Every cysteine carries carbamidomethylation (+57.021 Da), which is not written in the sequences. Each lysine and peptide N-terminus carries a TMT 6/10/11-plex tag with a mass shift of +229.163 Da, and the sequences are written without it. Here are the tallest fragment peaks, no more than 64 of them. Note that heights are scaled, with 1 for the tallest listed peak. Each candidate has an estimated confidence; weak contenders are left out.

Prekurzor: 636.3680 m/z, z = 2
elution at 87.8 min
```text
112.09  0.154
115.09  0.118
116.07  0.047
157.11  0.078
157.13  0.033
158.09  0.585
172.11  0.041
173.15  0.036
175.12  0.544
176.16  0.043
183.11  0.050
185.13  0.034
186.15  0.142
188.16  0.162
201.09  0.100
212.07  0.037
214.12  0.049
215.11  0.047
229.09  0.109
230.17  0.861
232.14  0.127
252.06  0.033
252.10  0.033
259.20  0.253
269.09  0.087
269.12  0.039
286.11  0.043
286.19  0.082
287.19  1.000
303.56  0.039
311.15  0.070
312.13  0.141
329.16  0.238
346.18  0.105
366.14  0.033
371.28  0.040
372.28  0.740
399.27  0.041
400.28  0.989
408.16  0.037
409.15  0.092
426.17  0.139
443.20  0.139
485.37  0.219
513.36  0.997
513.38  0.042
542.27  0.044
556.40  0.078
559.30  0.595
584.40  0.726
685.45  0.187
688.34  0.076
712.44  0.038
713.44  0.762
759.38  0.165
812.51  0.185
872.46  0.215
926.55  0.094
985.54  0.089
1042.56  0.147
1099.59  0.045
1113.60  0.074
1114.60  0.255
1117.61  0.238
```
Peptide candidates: {"GLLAEVNNGR": "firm"}
Modifications: only the fixed ones
Chemical formula: C51[13C]4H95N16[15N]O17
Theoretical neutral mass: 1270.7196 Da
Precursor mass error: +1.4 ppm
Share of listed intensity explained: 81%
Protein: Light harvesting protein (Lhcf15_1, R1CMT6)
Protein positions: 199-208
Taxon: Emiliania huxleyi
Order not fixed by the main ion series: none
Annotated peaks: 175.12 (y1 +R), 232.14 (y2 +G), 346.18 (y3 +N), 559.30 (y5 +VN), 688.34 (y6 +E), 759.38 (y7 +A), 872.46 (y8 +L), 985.54 (y9 +L), 287.19 (b1 +G), 400.28 (b2 +L), 513.36 (b3 +L), 584.40 (b4 +A), 713.44 (b5 +E), 812.51 (b6 +V), 926.55 (b7 +N), 157.11 (y1-H2O), 158.09 (y1-NH3), 215.11 (y2-NH3), 329.16 (y3-NH3), 443.20 (y4-NH3), 542.27 (y5-NH3), 259.20 (a1), 372.28 (a2), 485.37 (a3), 556.40 (a4), 685.45 (a5), 157.13 (int. LA-CO), 185.13 (int. LA), 201.09 (int. AE), 214.12 (int. VN), 229.09 (int. NN), 286.11 (int. NNG), 112.09 (imm(R-NH3)), 230.17 (cleaved tag)

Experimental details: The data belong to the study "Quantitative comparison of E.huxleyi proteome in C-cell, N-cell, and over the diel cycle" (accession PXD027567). The sample is from Emiliania huxleyi. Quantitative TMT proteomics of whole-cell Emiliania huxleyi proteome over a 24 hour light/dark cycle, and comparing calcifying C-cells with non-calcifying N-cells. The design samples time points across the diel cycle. For digestion, trypsin was used. The spectra come from Q Exactive HF, and fragmentation was by HCD.